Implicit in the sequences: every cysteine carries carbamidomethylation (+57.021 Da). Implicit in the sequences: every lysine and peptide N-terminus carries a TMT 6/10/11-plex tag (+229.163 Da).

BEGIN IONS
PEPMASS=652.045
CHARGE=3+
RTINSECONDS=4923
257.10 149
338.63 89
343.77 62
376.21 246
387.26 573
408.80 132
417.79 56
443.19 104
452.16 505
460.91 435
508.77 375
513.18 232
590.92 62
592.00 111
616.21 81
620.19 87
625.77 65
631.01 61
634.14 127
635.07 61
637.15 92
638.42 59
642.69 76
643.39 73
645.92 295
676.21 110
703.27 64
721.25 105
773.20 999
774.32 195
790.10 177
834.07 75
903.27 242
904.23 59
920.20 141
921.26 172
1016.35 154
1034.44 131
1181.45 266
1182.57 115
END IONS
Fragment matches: 376.21 [y1 +K], 513.18 [y2 +H], 257.10 [y2++], 676.21 [y3 +Y], 338.63 [y3++], 773.20 [y4 +P], 387.26 [y4++], 920.20 [y5 +F], 620.19 [b4], 834.07 [b6 +TL], 417.79 [b6++], 921.26 [b7 +S], 1034.44 [b8 +L], 1181.45 [b9 +F], 790.10 [b12++ +PYH], 408.80 [b6-H2O++], 452.16 [b7-H2O++], 508.77 [b8-H2O++], 460.91 [b7++ or y5++], 721.25 [b5 or b11++], 903.27 [y5-NH3 or b7-H2O], 1016.35 [b8-H2O or y6-NH3], 645.92 [prec-H2O+++], 774.32 [y4 iso1], 1182.57 [b9 iso1]
ID: AFTATLSLFPYHK
Assignment confidence: 0.99
Modifications: only the fixed ones
Molecular formula: C89[13C]8H146N18[15N]2O22
Explained intensity: 84%
Bonds covered: 8 of 12
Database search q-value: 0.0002
Protein match: Nardilysin (Nrdc, Q8BHG1)
Protein's organism: Mus musculus
Precursor neutral mass: 1953.113 Da
Order not fixed by the main ion series: A1-A4, T5-L6

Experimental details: Species: Mus musculus. Enzyme: trypsin. Which fragmentation method? CID. Low-resolution MS/MS; allow 0.5 m/z on fragment masses.